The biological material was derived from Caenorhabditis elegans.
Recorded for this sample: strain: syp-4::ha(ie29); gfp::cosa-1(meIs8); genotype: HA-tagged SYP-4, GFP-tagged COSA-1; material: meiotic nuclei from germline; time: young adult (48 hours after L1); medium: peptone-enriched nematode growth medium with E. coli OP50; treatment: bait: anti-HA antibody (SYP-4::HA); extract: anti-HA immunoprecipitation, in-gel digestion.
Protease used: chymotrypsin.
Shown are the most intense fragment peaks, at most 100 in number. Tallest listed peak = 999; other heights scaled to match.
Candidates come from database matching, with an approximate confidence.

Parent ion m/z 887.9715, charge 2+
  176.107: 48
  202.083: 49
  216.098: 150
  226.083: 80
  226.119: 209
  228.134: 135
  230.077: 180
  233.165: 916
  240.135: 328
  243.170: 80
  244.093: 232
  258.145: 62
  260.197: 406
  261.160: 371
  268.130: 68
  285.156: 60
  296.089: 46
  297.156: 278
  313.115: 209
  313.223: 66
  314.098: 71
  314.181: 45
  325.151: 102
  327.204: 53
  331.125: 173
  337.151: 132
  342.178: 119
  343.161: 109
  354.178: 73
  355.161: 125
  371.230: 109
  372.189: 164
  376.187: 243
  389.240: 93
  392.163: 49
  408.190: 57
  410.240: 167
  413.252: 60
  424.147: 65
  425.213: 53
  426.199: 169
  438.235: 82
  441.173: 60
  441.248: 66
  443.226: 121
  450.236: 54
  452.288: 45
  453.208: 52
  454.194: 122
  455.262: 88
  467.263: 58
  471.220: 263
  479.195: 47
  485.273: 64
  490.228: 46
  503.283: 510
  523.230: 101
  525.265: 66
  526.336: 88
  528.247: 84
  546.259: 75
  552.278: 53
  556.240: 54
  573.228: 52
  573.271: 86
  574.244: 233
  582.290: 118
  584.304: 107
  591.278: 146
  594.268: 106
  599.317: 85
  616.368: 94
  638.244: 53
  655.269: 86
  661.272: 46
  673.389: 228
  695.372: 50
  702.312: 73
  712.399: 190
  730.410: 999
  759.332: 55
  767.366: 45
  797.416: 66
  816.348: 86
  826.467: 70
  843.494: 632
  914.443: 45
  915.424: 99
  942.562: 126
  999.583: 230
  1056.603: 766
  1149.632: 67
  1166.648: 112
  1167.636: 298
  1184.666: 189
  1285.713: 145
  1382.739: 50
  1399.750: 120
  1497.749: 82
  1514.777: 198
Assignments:
m/z 260.197: y2+
m/z 389.240: y3+
m/z 503.283: y4+
m/z 616.368: y5+
m/z 673.389: y6+
m/z 730.410: y7+
m/z 843.494: y8+
m/z 942.562: y9+
m/z 999.583: y10+
m/z 1056.603: y11+
m/z 1184.666: y12+
m/z 1285.713: y13+
m/z 1399.750: y14+
m/z 1514.777: y15+
m/z 261.160: b2+
m/z 376.187: b3+
m/z 490.228: b4+
m/z 591.278: b5+
m/z 243.170: y2-NH3+
m/z 371.230: y3-H2O+
m/z 485.273: y4-H2O+
m/z 712.399: y7-H2O+
m/z 826.467: y8-NH3+
m/z 1166.648: y12-H2O+
m/z 1167.636: y12-NH3+
m/z 1382.739: y14-NH3+
m/z 573.271: b5-H2O+
m/z 702.312: b6-NH3+
m/z 759.332: b7-NH3+
m/z 816.348: b8-NH3+
m/z 914.443: b9-H2O+
m/z 915.424: b9-NH3+
m/z 233.165: a2+
m/z 202.083: int DN-CO
m/z 216.098: int NT
m/z 226.083: int NE-H2O
m/z 228.134: int IN
m/z 230.077: int DN
m/z 240.135: int EK-H2O
m/z 244.093: int NE
m/z 258.145: int EK
m/z 285.156: int GIN
m/z 313.115: int DNT-H2O
m/z 327.204: int GGVI
m/z 331.125: int DNT
m/z 342.178: int QGGV
m/z 343.161: int LDN
m/z 354.178: int NEK-H2O
m/z 372.189: int NEK
Proposed peptide: FLDNTQGGVIGGINEKL (confidence 99%)
Modified residues: none; Chemical formula: C78H127N21O26; Calculated monoisotopic mass: 1773.9261 Da; Precursor mass error: +1.3 ppm; Intensity explained: 69%; Bond coverage: 14 of 16; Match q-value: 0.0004; Taxon: Caenorhabditis elegans; Precursor neutral mass: 1773.928 Da; Order not fixed by the main ion series: F1-L2, K16-L17